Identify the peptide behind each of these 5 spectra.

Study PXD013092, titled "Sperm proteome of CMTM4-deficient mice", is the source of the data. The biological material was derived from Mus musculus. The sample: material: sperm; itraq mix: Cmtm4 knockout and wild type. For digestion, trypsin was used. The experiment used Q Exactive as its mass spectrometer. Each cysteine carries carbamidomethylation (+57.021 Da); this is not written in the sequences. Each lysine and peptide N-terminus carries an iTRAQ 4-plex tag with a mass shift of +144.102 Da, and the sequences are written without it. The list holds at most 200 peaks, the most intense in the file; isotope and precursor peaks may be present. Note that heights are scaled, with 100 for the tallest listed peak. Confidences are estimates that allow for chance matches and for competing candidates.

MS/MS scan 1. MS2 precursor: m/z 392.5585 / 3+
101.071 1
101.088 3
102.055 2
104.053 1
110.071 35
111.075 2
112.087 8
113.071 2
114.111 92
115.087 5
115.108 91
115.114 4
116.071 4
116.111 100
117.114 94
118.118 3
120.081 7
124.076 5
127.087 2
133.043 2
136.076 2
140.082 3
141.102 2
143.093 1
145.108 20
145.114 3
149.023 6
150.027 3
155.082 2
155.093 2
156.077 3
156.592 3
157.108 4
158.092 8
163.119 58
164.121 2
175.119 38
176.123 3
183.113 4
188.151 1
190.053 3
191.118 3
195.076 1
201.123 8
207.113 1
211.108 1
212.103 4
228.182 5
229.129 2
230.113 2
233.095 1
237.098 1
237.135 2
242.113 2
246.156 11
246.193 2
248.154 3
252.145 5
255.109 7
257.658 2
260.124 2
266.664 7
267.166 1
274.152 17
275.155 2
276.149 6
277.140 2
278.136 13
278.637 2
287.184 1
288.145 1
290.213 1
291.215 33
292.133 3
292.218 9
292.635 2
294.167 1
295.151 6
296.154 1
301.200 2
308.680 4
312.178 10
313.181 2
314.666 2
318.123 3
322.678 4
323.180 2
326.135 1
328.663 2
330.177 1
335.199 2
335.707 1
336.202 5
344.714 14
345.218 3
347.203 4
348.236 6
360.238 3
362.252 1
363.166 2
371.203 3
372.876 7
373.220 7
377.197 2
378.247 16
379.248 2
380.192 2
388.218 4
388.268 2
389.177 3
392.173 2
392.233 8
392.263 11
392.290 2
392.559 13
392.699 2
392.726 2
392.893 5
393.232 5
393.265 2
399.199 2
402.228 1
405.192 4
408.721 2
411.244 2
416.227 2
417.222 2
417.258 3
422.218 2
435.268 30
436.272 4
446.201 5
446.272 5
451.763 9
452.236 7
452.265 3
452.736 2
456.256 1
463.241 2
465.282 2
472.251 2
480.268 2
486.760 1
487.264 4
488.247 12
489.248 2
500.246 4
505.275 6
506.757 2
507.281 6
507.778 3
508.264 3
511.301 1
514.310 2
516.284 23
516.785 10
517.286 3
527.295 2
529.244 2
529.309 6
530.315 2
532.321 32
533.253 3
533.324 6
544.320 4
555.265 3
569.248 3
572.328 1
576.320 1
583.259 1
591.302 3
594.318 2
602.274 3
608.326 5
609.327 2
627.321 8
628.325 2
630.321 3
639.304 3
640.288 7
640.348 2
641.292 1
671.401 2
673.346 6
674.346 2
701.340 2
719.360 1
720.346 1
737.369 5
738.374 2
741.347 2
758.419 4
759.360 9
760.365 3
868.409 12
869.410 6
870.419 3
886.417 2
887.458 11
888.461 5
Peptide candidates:
1. EVDRPGSK (0.99)
Taxon: Mus musculus
Residues the ladder does not order: none
Peak identities: 116.111 reporter, 117.114 reporter, 114.111 reporter, 115.108 reporter, 291.215 y1, 532.321 y4, 435.268 y3, 145.108 tag ion, 274.152 b1, 378.247 y2, 344.714 y5++, 392.559 precursor+++, 488.247 b3, 246.156 a1, 292.218 y1 iso1, 451.763 y7++, 112.087 Imm-R-NH3, 627.321 b4-NH3, 373.220 b2, 266.664 y4++, 533.324 y4 iso1, 392.893 precursor+++ iso1, 336.202 y5-NH3++, 115.114 reporter, 322.678 b4++, 436.272 y3 iso1, 417.258 y3-H2O, 345.218 y5++ iso1, 371.203 b5++, 360.238 y2-H2O, 118.118 reporter iso1, 452.265 y7++ iso1, 489.248 b3 iso1, 514.310 y4-H2O, 379.248 y2 iso1, 102.055 Imm-E, 628.325 b4-NH3 iso1, 671.401 y5-NH3, 257.658 y4-H2O++, 323.180 b4++ iso1, 275.155 b1 iso1, 242.113 internal PGS, 335.707 y5-H2O++, 402.228 y6++, 267.166 y4++ iso1

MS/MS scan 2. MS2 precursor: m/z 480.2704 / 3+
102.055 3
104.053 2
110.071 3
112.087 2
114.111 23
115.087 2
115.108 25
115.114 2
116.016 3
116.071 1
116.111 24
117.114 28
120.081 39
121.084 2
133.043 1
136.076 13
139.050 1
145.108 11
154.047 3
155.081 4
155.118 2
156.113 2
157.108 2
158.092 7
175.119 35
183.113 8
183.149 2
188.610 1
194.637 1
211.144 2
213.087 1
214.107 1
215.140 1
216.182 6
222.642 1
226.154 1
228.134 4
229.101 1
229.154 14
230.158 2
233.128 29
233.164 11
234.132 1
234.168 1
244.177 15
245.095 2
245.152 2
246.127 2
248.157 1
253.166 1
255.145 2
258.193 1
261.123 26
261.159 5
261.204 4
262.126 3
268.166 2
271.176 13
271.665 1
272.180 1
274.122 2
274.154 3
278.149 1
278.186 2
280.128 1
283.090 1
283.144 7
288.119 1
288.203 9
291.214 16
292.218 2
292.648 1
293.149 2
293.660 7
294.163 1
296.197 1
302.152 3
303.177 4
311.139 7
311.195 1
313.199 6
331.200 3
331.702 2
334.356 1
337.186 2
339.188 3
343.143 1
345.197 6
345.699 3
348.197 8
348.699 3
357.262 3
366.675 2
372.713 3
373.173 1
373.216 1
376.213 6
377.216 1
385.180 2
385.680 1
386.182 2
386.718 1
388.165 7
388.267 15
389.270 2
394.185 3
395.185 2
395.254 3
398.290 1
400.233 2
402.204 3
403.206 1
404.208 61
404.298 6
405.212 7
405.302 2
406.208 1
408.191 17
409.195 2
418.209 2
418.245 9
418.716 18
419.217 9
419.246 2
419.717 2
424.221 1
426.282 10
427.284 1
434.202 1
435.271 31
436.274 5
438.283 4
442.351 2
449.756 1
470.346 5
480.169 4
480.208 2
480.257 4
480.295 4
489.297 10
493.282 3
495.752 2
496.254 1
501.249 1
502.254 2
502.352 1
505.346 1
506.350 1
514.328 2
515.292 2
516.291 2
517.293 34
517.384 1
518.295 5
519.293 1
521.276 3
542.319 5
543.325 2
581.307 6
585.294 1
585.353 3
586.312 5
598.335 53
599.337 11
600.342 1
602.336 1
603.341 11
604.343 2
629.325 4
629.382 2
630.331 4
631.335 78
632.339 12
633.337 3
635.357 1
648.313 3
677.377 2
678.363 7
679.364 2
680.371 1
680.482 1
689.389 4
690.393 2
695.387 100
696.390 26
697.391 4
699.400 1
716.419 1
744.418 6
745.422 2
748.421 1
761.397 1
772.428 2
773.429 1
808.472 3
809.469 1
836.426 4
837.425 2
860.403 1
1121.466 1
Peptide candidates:
1. VCLNLPYFLR (0.99)
Taxon: Mus musculus
Residues the ladder does not order: none
Peak identities: 695.387 y5, 631.335 b4, 404.208 b2, 598.335 y4, 120.081 Imm-F, 175.119 y1, 517.293 b3, 435.271 y3, 233.128 internal PY-CO, 117.114 reporter, 261.123 internal PY, 696.390 y5 iso1, 115.108 reporter, 116.111 reporter, 114.111 reporter, 408.191 internal PYF, 244.177 b1, 136.076 Imm-Y, 271.176 y2-NH3, 632.339 b4 iso1, 603.341 a4, 599.337 y4 iso1, 145.108 tag ion, 233.164 internal FL-CO, 489.297 a3, 418.245 y3-NH3, 288.203 y2, 348.197 y5++, 311.139 internal YF, 283.144 internal YF-CO, 678.363 y5-NH3, 388.165 internal CLN, 405.212 b2 iso1, 158.092 y1-NH3, 744.418 b5, 376.213 a2, 581.307 y4-NH3, 216.182 a1, 261.159 internal FL, 518.295 b3 iso1, 436.274 y3 iso1, 697.391 y5 iso2, 228.134 internal LN, 348.699 y5++ iso1, 521.276 internal LPYF, 808.472 y6, 262.126 internal PY iso1, 633.337 b4 iso2, 745.422 b5 iso1, 121.084 Imm-F iso1, 183.149 internal LP-CO, 409.195 internal PYF iso1, 246.127 internal CL-CO, 274.122 internal CL, 679.364 y5-NH3 iso1, 604.343 a4 iso1, 419.246 y3-NH3 iso1, 157.108 y1-H2O, 112.087 Imm-R-NH3, 211.144 internal LP, 115.114 reporter, 234.168 internal FL-CO iso1, 716.419 a5, 501.249 internal CLNL, 600.342 y4 iso2, 377.216 a2 iso1, 133.043 Imm-C(cam), 272.180 y2-NH3 iso1, 424.221 internal YFL, 680.371 y5-NH3 iso2, 809.469 y6 iso1, 234.132 internal PY-CO iso1

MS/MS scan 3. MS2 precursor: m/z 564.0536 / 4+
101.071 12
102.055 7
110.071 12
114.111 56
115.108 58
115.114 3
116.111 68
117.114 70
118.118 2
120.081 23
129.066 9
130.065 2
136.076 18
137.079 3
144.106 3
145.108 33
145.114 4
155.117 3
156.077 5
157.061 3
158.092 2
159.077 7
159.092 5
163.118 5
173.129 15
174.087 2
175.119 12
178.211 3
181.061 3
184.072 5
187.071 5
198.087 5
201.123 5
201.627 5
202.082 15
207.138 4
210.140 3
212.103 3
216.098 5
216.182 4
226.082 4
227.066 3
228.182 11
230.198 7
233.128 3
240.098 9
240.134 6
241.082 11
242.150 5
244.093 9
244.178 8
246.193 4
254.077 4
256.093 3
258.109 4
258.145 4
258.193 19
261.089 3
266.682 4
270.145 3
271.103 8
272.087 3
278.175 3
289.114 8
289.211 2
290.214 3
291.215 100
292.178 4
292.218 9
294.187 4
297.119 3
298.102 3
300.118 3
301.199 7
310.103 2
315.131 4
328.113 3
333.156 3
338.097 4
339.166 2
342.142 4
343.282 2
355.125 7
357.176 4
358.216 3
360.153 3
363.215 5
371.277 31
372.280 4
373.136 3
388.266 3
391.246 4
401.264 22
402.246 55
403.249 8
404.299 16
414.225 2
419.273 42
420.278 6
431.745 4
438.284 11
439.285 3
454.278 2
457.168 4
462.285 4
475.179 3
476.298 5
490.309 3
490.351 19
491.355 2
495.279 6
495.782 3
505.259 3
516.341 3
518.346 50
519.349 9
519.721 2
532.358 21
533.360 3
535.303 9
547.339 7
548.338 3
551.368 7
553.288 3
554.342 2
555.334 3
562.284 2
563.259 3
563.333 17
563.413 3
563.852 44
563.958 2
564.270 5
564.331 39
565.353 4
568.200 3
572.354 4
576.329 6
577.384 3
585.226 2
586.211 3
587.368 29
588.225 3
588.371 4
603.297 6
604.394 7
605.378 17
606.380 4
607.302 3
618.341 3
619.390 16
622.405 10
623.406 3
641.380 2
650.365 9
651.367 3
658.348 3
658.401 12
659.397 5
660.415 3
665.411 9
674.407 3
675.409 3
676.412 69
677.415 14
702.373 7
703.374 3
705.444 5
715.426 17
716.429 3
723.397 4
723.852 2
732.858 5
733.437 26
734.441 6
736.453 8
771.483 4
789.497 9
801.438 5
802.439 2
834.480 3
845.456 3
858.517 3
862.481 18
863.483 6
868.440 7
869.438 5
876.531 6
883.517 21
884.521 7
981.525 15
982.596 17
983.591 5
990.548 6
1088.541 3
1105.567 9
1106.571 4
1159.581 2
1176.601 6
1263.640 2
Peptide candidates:
1. LLFSQEQDASNSLGSLQK (0.99)
Taxon: Mus musculus
Residues the ladder does not order: none
Peak identities: 291.215 y1, 117.114 reporter, 676.412 y5, 116.111 reporter, 115.108 reporter, 114.111 reporter, 402.246 y2-NH3, 518.346 b3, 419.273 y2, 145.108 tag ion, 371.277 b2, 587.368 b4-H2O, 733.437 b5, 120.081 Imm-F, 401.264 y2-H2O, 532.358 y3, 258.193 b1, 490.351 a3, 862.481 b6, 605.378 b4, 715.426 b5-H2O, 619.390 y4, 173.129 internal SL-CO, 202.082 internal SN, 677.415 y5 iso1, 658.401 y5-H2O, 101.071 Imm-Q, 789.497 y6, 1105.567 b8, 240.098 internal QE-H2O, 292.218 y1 iso1, 244.093 internal QD, 519.349 b3 iso1, 271.103 internal SNS-H2O, 289.114 internal SNS, 403.249 y2-NH3 iso1, 230.198 a1, 102.055 Imm-E, 159.077 internal AS, 355.125 internal EQD-H2O, 868.440 y15++, 420.278 y2 iso1, 240.134 internal SLG-H2O, 734.441 b5 iso1, 990.548 b7, 863.483 b6 iso1, 1176.601 b9, 876.531 y7, 187.071 internal DA, 216.098 internal SQ, 201.123 internal SL, 705.444 a5, 184.072 internal SN-H2O, 198.087 internal SQ-H2O, 242.150 internal LQ, 315.131 internal QDA, 1106.571 b8 iso1, 372.280 b2 iso1, 258.109 internal QE, 588.371 b4-H2O iso1, 606.380 b4 iso1, 771.483 y6-H2O, 258.145 internal SLG, 266.682 y3++, 1088.541 b8-NH3, 845.456 b6-NH3, 533.360 y3 iso1, 858.517 y7-H2O, 115.114 reporter, 210.140 y2++, 360.153 internal ASNS, 373.136 internal EQD, 716.429 b5-H2O iso1, 577.384 a4, 834.480 a6, 1159.581 b9-NH3, 491.355 a3 iso1, 174.087 internal SN-CO, 343.282 a2, 118.118 reporter iso1, 1263.640 b10

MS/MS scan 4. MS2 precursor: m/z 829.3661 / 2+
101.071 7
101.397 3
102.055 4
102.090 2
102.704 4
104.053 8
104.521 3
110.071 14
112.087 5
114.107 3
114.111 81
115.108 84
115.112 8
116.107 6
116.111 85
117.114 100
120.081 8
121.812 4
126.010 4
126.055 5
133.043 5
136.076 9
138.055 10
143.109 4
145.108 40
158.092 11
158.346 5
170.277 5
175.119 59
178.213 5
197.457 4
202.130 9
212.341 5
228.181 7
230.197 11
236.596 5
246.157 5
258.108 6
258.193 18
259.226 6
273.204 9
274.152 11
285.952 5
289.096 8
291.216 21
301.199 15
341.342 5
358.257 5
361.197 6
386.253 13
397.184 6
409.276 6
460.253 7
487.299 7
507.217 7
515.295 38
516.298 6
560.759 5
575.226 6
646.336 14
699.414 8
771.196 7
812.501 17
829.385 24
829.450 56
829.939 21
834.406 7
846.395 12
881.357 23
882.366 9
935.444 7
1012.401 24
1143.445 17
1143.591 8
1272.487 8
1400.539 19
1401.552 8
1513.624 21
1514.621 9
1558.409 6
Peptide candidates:
1. LQEMMGTMCQER (0.99)
Taxon: Mus musculus
Residues the ladder does not order: M8-E11
Peak identities: 117.114 reporter, 116.111 reporter, 115.108 reporter, 114.111 reporter, 175.119 y1, 145.108 tag ion, 515.295 b3, 1012.401 y8, 881.357 y7, 1400.539 y11, 258.193 b1, 1143.445 y9, 646.336 b4, 386.253 b2, 158.092 y1-NH3, 230.197 a1, 882.366 y7 iso1, 1272.487 y10, 289.096 internal CQ, 1401.552 y11 iso1, 104.053 Imm-M, 115.112 reporter, 935.444 b7, 834.406 b6, 487.299 a3, 101.071 Imm-Q, 575.226 y4-NH3, 258.108 internal QE, 516.298 b3 iso1, 116.107 reporter, 358.257 a2, 112.087 Imm-R-NH3, 133.043 Imm-C(cam), 102.055 Imm-E, 114.107 reporter

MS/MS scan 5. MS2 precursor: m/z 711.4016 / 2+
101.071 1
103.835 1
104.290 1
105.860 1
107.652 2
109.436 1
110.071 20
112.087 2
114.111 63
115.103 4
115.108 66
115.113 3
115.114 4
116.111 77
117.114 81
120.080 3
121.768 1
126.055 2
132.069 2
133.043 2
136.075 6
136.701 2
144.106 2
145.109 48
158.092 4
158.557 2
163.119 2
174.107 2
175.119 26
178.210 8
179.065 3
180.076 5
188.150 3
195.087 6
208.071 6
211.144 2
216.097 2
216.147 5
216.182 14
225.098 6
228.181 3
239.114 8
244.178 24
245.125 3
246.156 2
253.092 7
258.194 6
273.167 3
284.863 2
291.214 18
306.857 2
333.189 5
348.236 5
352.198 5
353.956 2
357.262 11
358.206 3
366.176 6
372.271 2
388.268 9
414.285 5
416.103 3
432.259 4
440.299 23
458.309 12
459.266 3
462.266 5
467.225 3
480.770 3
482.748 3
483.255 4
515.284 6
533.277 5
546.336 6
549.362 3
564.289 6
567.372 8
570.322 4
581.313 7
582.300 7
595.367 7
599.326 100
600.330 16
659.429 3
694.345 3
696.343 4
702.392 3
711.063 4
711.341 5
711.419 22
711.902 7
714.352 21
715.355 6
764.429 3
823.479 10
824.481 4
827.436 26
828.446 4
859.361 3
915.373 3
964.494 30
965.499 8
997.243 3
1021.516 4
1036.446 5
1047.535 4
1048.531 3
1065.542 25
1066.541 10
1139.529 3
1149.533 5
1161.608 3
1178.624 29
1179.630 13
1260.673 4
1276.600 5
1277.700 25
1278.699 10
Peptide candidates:
1. VLTHIDHSLSR (0.99)
Taxon: Mus musculus
Residues the ladder does not order: S8-S10
Peak identities: 599.326 y5, 117.114 reporter, 116.111 reporter, 115.108 reporter, 114.111 reporter, 145.109 tag ion, 964.494 y8, 1178.624 y10, 827.436 y7, 175.119 y1, 1065.542 y9, 244.178 b1, 440.299 b3-H2O, 714.352 y6, 110.071 Imm-H, 600.330 y5 iso1, 216.182 a1, 1179.630 y10 iso1, 458.309 b3, 357.262 b2, 823.479 b6, 1066.541 y9 iso1, 965.499 y8 iso1, 239.114 internal TH, 567.372 a4, 595.367 b4, 253.092 internal DH, 582.300 y5-NH3, 581.313 y5-H2O, 515.284 b8-H2O++, 366.176 internal HID, 715.355 y6 iso1, 225.098 internal HS, 462.266 y4, 533.277 y9++, 352.198 internal LTH, 158.092 y1-NH3, 115.114 reporter, 828.446 y7 iso1, 696.343 y6-H2O, 115.103 reporter, 1047.535 y9-H2O, 824.481 b6 iso1, 467.225 internal THID, 1161.608 y10-NH3, 480.770 b7++, 115.113 reporter, 1048.531 y9-H2O iso1, 702.392 precursor-H2O++, 245.125 y2-NH3, 482.748 y8++, 358.206 y3-NH3, 112.087 Imm-R-NH3